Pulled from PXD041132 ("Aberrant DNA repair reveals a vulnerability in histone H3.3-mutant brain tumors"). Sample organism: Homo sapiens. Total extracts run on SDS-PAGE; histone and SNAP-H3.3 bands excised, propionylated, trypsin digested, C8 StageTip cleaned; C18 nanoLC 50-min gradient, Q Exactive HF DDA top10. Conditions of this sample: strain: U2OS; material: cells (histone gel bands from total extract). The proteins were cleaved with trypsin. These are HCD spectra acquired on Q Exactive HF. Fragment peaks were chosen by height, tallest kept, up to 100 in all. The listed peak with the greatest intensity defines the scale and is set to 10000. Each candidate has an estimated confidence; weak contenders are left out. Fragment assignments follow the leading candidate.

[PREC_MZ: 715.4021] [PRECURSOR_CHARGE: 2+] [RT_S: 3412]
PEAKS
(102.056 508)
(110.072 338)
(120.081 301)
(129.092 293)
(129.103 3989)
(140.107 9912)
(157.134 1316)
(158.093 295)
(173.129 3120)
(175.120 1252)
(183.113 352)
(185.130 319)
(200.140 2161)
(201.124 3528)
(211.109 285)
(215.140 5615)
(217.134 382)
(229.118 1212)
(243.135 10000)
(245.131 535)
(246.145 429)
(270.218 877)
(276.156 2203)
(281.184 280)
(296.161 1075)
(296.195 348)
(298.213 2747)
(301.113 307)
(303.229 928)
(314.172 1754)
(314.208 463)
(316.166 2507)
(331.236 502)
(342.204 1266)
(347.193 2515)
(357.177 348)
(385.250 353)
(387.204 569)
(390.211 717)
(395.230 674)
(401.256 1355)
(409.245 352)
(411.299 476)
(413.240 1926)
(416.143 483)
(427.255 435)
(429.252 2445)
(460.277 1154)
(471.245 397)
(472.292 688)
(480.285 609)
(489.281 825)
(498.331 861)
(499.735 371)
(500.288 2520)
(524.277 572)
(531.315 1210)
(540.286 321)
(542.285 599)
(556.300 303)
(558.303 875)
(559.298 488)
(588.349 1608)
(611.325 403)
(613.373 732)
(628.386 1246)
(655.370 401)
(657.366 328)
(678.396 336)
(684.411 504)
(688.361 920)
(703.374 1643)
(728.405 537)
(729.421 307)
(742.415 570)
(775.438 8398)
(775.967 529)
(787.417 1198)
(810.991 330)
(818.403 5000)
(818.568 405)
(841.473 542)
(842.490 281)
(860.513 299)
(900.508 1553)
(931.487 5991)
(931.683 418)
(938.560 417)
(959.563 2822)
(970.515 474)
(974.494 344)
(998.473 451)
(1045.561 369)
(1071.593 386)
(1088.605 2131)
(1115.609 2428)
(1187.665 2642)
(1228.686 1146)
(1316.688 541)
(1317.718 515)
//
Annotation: 276.156 (y2 +KE) | 347.193 (y3 +A) | 460.277 (y4 +I) | 531.315 (y5 +A) | 775.438 (y7 +PF) | 959.563 (y8 +K[+56.0262]) | 480.285 (y8^2+) | 1088.605 (y9 +E) | 1187.665 (y10 +V) | 243.135 (b2 +IE) | 342.204 (b3 +V) | 471.245 (b4 +E) | 655.370 (b5 +K[+56.0262]) | 970.515 (b8 +PFA) | 215.140 (a2) | 314.208 (a3) | 316.166 (internal-PFA) | 395.230 (internal-VEK[+56.0262]-H2O) | 413.240 (internal-VEK[+56.0262]) | 429.252 (internal-K[+56.0262]PF) | 500.288 (internal-K[+56.0262]PFA) | 542.285 (internal-EVEK[+56.0262]) | 628.386 (internal-PFAIAK) | 102.056 (imm. E) | 120.081 (imm. F)
Candidate peptides:
* IEVEK[+56.0262]PFAIAKE 90%
Monoisotopic mass: 1428.7864 Da
Error: +2.2 ppm
Matched intensity: 41%
Cleavages seen: 8 of 11
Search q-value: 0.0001
Protein match: Peptidyl-prolyl cis-trans isomerase B (PPIB, P23284)
Position in protein: 205-216
Organism: Homo sapiens
Order not shown by the fragments: I1-E2, P6-F7, K11-E12